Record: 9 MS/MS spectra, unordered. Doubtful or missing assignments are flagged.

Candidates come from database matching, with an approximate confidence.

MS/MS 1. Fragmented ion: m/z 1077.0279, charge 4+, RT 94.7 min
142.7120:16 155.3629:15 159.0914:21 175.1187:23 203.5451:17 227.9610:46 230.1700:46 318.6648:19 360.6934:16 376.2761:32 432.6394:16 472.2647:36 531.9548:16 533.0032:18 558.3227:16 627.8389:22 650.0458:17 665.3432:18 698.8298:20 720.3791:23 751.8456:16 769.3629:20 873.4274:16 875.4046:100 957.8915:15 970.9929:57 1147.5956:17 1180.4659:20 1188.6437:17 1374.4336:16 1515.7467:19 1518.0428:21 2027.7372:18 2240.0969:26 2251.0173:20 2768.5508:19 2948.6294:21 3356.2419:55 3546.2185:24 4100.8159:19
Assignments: 875.4046 (y13 2+), 970.9929 (b15 2+), 230.1700 (tag ion), 472.2647 (b6 2+), 175.1187 (y1), 720.3791 (b11 2+), 627.8389 (b9 2+), 159.0914 (imm W), 1180.4659 (y10), 769.3629 (y11 2+), 2251.0173 (y17)
Ranked matches:
1) [+229.1629]-IMRPTDVPDQGLLC[+57.0215]DLLWSDPDK[+229.1629]DTMGWGENDR isolated at M+1, 90%
Molecular formula: C180[13C]8H293N47[15N]2O60S3; Share of listed intensity explained: 39%; Observed mass: 4304.082 Da (M+1 peak)

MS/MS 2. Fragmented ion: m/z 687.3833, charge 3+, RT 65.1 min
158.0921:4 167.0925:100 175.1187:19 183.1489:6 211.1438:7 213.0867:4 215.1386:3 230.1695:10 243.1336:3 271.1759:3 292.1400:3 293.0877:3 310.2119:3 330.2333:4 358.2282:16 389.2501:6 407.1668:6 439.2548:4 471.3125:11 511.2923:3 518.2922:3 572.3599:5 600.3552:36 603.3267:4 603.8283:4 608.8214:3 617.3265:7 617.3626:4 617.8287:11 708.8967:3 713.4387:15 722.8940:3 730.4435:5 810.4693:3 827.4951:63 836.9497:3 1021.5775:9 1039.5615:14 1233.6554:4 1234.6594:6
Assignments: 600.3552 (b3), 175.1187 (y1), 358.2282 (b1), 713.4387 (b4), 1039.5615 (b7), 617.8287 (b8 2+ isotope), 471.3125 (b2), 230.1695 (tag ion), 1021.5775 (y8), 617.3265 (b8 2+), 211.1438 (internal-PI), 183.1489 (internal-PI-CO), 389.2501 (y3), 407.1668 (internal-PDH[+57.0215]), 730.4435 (y6), 572.3599 (a3), 617.3626 (y5), 158.0921 (y1-NH3), 213.0867 (internal-PD), 330.2333 (a1), 439.2548 (internal-PIVE), 271.1759 (y2-NH3), 310.2119 (internal-PIV), 511.2923 (y8 2+), 518.2922 (y4), 215.1386 (internal-TL), 292.1400 (internal-H[+57.0215]P), 243.1336 (internal-LE)
Ranked matches:
1) [+229.1629]-QLEINPDH[+57.0215]PIVETLR, 75%
Observed mass: 2059.128 Da

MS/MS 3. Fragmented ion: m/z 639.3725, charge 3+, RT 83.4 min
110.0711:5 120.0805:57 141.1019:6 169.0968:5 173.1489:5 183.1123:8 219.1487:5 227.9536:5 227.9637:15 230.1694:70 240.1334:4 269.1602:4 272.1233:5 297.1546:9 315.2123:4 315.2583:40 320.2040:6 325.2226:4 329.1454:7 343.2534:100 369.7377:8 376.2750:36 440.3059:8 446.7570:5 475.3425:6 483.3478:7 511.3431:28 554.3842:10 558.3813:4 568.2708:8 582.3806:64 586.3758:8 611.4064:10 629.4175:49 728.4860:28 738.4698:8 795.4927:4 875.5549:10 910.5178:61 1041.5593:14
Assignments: 343.2534 (b1), 230.1694 (tag ion), 582.3806 (b4), 910.5178 (b8), 120.0805 (imm F), 629.4175 (y4), 315.2583 (a1), 376.2750 (y1), 728.4860 (y5), 511.3431 (b3), 1041.5593 (b9), 554.3842 (a4), 611.4064 (y4-H2O), 875.5549 (y6), 297.1546 (internal-PAAG), 440.3059 (b2), 183.1123 (internal-T[-18.0106]V), 738.4698 (b6), 483.3478 (a3), 329.1454 (internal-GVGD), 475.3425 (y2), 141.1019 (internal-PA-CO), 169.0968 (internal-PA), 272.1233 (internal-VGD), 240.1334 (internal-PAA), 315.2123 (y4 2+), 795.4927 (b7), 558.3813 (y3)
Ranked matches:
1) [+229.1629]-LPAAGVGDMFVAT[-18.0106]VK[+229.1629], 90%
Molecular formula: C83[13C]8H148N18[15N]2O22S; Share of listed intensity explained: 89%; Observed mass: 1915.096 Da

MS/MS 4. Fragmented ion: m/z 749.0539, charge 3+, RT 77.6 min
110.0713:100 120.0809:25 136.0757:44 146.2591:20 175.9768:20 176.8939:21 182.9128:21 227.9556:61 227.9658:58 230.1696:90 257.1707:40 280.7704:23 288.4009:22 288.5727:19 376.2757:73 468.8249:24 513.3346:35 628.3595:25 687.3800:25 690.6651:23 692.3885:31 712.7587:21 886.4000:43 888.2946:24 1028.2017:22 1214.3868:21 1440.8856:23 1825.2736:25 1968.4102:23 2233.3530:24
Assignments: 110.0713 (imm H), 230.1696 (tag ion), 376.2757 (y1), 136.0757 (imm Y), 886.4000 (b5), 257.1707 (y2 2+), 513.3346 (y2), 120.0809 (imm F), 628.3595 (y3)
Ranked matches:
1) [+229.1629]-YFGC[+57.0215]ELGAQTLFDHK[+229.1629] isolated at M+1, 70%
Observed mass: 2244.140 Da (M+1 peak)

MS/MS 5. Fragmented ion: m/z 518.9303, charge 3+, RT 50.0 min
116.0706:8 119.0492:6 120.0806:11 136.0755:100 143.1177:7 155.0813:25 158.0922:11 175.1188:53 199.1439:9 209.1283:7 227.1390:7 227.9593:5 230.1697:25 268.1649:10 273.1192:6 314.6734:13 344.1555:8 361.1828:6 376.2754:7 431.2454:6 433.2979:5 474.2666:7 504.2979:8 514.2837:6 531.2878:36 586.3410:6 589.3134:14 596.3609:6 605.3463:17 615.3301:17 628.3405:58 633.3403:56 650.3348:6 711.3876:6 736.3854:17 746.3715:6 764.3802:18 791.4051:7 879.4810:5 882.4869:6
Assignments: 136.0755 (imm Y), 628.3405 (y6), 633.3403 (b5), 175.1188 (y1), 531.2878 (y5), 230.1697 (tag ion), 155.0813 (internal-PG), 764.3802 (b6), 615.3301 (b5-H2O), 736.3854 (a6), 605.3463 (a5), 314.6734 (y6 2+), 158.0922 (y1-NH3), 268.1649 (internal-PGI), 344.1555 (y3-NH3), 474.2666 (y4), 791.4051 (y7), 431.2454 (b3), 361.1828 (y3), 273.1192 (y2-NH3), 514.2837 (b4-H2O), 746.3715 (b6-H2O)
Ranked matches:
1) [+229.1629]-SGGTTMYPGIADR, 99%
Molecular formula: C63[13C]4H108N17[15N]O22S; Share of listed intensity explained: 80%; Observed mass: 1553.769 Da

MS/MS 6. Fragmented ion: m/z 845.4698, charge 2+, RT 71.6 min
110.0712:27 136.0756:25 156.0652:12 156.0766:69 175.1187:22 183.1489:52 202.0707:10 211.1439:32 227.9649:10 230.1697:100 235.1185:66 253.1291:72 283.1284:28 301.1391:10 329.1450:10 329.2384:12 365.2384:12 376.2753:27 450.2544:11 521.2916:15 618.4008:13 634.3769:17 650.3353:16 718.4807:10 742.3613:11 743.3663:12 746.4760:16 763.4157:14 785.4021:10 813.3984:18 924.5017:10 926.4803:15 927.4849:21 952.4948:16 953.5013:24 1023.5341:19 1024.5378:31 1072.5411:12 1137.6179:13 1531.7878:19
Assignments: 230.1697 (tag ion), 376.2753 (y1), 618.4008 (y3), 329.2384 (b1), 1072.5411 (b7)
Ranked matches:
1) [+229.1629]-VQ[+0.9840]QIEEDLEK[+229.1629], 15%
2) [+229.1629]-VQQ[+0.9840]IEEDLEK[+229.1629], 15%
Observed mass: 1688.925 Da

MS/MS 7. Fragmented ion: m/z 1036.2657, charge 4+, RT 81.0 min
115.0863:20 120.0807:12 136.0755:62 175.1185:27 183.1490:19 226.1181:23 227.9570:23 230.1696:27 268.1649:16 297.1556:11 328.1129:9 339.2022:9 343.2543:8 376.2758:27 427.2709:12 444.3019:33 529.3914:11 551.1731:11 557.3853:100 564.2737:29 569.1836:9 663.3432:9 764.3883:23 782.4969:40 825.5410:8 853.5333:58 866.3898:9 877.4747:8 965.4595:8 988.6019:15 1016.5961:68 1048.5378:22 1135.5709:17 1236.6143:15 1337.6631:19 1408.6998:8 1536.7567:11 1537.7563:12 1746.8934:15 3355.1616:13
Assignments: 557.3853 (b3), 1016.5961 (b7), 136.0755 (imm Y), 853.5333 (b6), 782.4969 (b5), 444.3019 (b2), 564.2737 (y5), 230.1696 (tag ion), 175.1185 (y1), 764.3883 (y7), 226.1181 (internal-PQ), 1048.5378 (y10), 1337.6631 (y13), 1135.5709 (y11), 268.1649 (internal-PLG), 1236.6143 (y12), 988.6019 (a7), 1746.8934 (y18), 1537.7563 (y16 isotope), 297.1556 (internal-PQA), 1536.7567 (y16), 529.3914 (a3), 663.3432 (y6), 339.2022 (internal-LPQ), 328.1129 (internal-PDD), 825.5410 (a6), 343.2543 (b1), 1408.6998 (y14), 877.4747 (y8)
Ranked matches:
1) [+229.1629]-LTLPQAYPDDNGSYAC[+57.0215]TAINPLGAATTSGNLTVSSTNR isolated at M+1, 80%
2) [+229.1629]-LTLPQAYPDDN[+0.9840]GSYAC[+57.0215]TAINPLGAATTSGNLTVSSTNR, 10%
Observed mass: 4141.034 Da (M+1 peak)

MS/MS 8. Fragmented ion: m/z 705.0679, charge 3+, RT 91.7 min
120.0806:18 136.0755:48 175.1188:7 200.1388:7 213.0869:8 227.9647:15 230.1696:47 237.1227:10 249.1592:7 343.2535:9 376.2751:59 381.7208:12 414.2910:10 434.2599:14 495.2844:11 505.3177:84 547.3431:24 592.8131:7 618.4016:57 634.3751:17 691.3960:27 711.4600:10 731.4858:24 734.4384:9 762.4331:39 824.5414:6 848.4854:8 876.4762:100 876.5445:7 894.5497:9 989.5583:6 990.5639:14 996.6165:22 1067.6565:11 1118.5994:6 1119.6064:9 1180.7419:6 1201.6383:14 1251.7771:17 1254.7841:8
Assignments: 876.4762 (b7), 505.3177 (y2), 376.2751 (y1), 618.4016 (y3), 136.0755 (imm Y), 230.1696 (tag ion), 762.4331 (b6), 691.3960 (b5), 731.4858 (y4), 547.3431 (b3), 120.0806 (imm F), 634.3751 (b4), 1201.6383 (b10-H2O), 434.2599 (b2), 734.4384 (a6), 894.5497 (y5), 848.4854 (a7), 876.5445 (y5-H2O), 989.5583 (b8), 1118.5994 (b9)
Ranked matches:
1) [+229.1629]-GFISGANIETYLLEK[+229.1629], 99%
Molecular formula: C92[13C]8H159N19[15N]2O28; Share of listed intensity explained: 75%; Observed mass: 2112.182 Da

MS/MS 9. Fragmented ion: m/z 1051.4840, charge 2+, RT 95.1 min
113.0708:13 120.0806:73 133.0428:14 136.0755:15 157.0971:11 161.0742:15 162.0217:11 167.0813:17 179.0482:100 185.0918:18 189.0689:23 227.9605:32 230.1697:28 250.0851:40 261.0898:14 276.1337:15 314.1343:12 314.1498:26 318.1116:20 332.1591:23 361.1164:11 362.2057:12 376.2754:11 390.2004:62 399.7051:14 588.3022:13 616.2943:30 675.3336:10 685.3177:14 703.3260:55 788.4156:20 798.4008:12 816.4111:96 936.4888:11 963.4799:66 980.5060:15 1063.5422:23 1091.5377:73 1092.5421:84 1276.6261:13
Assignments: 179.0482 (y1), 816.4111 (b5), 1092.5421 (b7 isotope), 1091.5377 (b7), 120.0806 (imm F), 963.4799 (b6), 390.2004 (b1), 703.3260 (b4), 250.0851 (y2), 616.2943 (b3), 230.1697 (tag ion), 314.1498 (internal-PSF-H2O), 1063.5422 (a7), 189.0689 (internal-GM), 332.1591 (internal-PSF), 788.4156 (a5), 318.1116 (internal-GME), 185.0918 (internal-PS), 167.0813 (internal-PS-H2O), 276.1337 (internal-FQ), 161.0742 (internal-GM-CO), 133.0428 (imm C(cam)), 261.0898 (internal-ME), 685.3177 (b4-H2O), 588.3022 (a3), 362.2057 (a1), 798.4008 (b5-H2O), 314.1343 (internal-PES), 361.1164 (y3-H2O), 157.0971 (internal-PS-CO), 675.3336 (a4)
Ranked matches:
1) [+229.1629]-C[+57.0215]PESLFQPSFLGMEAC[+57.0215], 99%
Molecular formula: C89[13C]4H141N20[15N]O28S3; Share of listed intensity explained: 88%; Observed mass: 2100.953 Da

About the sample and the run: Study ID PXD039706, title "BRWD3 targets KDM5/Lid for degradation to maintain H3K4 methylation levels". The specimen is from Drosophila melanogaster. Conditions of this sample: material: embryos; time: 18-24 h after egg laying; extract: anti-HA immunoprecipitation; mixed conditions: BRWD3-HA IP and Oregon-R control IP, 3 replicates each. The digesting enzyme was trypsin. The peptide ions were fragmented by HCD; the mass spectrometer was Orbitrap Fusion.